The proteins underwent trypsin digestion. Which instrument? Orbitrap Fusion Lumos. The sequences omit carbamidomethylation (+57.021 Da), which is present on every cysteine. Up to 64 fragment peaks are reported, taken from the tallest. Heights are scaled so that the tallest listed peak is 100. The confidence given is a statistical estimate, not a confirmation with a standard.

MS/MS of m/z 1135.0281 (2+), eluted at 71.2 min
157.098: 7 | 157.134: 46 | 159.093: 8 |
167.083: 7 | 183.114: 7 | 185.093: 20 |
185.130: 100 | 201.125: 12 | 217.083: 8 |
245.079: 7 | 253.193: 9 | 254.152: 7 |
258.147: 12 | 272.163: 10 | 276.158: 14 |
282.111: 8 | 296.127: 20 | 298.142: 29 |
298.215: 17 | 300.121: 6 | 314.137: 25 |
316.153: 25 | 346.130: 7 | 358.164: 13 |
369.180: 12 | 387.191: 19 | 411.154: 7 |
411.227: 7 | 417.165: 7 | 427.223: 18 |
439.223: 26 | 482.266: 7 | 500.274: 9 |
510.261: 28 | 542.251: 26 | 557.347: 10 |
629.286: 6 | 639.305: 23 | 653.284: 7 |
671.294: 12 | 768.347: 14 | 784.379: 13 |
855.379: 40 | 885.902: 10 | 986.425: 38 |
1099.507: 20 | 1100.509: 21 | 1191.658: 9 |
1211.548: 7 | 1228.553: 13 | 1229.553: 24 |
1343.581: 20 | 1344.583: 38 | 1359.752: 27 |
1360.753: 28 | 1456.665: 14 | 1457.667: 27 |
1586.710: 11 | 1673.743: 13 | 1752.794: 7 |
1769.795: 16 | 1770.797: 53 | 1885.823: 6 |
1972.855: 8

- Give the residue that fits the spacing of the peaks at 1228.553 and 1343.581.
  The interval measures 115.028 and matches aspartate (D), residue mass 115.027.

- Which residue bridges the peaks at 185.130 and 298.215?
  Observed 113.085, residue mass 113.084, matched to leucine or isoleucine (L/I).

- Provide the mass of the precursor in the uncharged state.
  Neutral mass = 2 × (m/z − 1.00728) = 2268.042 Da.

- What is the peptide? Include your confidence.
  #1 IALSDPSELDELMSEEAYEK (prob. 99%)

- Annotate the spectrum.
  internal PS-CO	157.098
a2	157.134
internal PS-H2O	167.083
internal LS-H2O	183.114
internal PS	185.093
b2	185.130
internal LS	201.125
internal SE	217.083
internal DE	245.079
internal ALS-H2O	254.152
y2-H2O	258.147
internal ALS	272.163
y2	276.158
internal SDP-H2O	282.111
internal PSE-H2O	296.127
internal LSD-H2O	298.142
b3	298.215
internal SDP	300.121
internal PSE	314.137
internal LSD	316.153
internal SEE	346.130
internal ELD	358.164
internal ALSD	387.191
internal SEEA	417.165
internal PSEL	427.223
y3	439.223
b5-H2O	482.266
b5	500.274
y4	510.261
internal PSELD	542.251
y5	639.305
internal PSELDE	671.294
y6	768.347
y7	855.379
y8	986.425
y9	1099.507
y9 isotope	1100.509
y10	1228.553
y11	1343.581
y12	1456.665
y15	1769.795

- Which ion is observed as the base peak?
  m/z 185.130 = b2; the first 2 residues (IA), charge 1+.

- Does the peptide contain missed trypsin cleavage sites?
  There are none.